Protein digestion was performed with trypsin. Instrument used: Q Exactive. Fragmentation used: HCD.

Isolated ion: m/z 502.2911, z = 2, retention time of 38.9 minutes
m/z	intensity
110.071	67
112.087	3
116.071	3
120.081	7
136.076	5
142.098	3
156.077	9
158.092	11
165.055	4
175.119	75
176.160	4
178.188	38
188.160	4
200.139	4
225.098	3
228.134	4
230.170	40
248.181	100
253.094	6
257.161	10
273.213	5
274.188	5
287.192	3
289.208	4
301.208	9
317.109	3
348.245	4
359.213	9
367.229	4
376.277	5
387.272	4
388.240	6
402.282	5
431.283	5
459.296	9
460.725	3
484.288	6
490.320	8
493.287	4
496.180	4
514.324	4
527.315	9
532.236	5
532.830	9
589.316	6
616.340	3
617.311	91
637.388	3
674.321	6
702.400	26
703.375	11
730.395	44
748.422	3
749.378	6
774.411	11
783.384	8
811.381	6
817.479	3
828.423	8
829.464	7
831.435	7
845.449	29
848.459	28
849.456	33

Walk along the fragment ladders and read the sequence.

Precursor m/z 502.2911 at 2+ works out to 1002.568 Da neutral mass.

y ions: C-terminus first, starting mass water plus a proton (19.018):
y1 175.119: +156.101 = R
y2 274.188: +99.069 = V
y3 387.272: +113.084 = L/I
y5 616.340: +229.068 = possibly D + N (order not shown)
y6 703.375: +87.035 = S
Interval from the last y ion to the full peptide (MH+): 300.20 = A with the terminal +229.16

Starting from a proton (1.007), the b series reads from the N-terminus:
b1 301.208: +300.201 = A with the terminal +229.16
b2 388.240: +87.032 = S
b4 617.311: +229.071 = possibly D + N (order not shown)
b5 730.395: +113.084 = L/I
b6 829.464: +99.069 = V
(MH+ - H2O) less the final b ion: 156.10 = R

Combined: (+229.16)-AS[229.071 Da]LVR. These steps give only the mass of each gap. Leu and Ile weigh the same, so both are written L.

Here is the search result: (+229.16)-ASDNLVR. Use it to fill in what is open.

- DN: calculated 229.070, observed 229.071
The peptide's calculated mass is 1002.566 Da.

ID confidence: fairly high, 90%
Peak annotations: imm R-NH3 (112.087), y1-NH3 (158.092), y1 (175.119), tag ion (230.170), y2-NH3 (257.161), a1 (273.213), y2 (274.188), b1 (301.208), internal SDN (317.109), y3 (387.272), b2 (388.240), y4-NH3 (484.288), precursor-H2O++ (493.287), a4 (589.316), y5 (616.340), b4 (617.311), a5 (702.400), y6 (703.375), b5 (730.395), b6 (829.464)